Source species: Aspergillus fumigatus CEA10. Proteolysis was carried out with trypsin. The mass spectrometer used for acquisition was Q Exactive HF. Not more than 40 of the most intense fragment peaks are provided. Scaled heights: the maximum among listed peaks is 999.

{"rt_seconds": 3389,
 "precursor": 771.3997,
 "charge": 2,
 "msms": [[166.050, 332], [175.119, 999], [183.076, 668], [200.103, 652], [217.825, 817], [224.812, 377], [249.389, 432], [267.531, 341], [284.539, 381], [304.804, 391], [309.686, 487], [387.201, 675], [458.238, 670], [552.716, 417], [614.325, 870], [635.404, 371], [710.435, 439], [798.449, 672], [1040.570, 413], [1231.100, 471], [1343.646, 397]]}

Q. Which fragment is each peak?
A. 175.119 [y1 +R] | 387.201 [y3 +PD] | 458.238 [y4 +A] | 614.325 [y6 +GV] | 798.449 [y8 +AL] | 1040.570 [y10 +LE] | 200.103 [b2 +AQ] | 183.076 [b2-NH3]

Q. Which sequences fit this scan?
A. AQSQSLEALGVAPDR
Confidence in the match: 99%

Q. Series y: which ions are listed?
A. y1, y3, y4, y6, y8 and y10.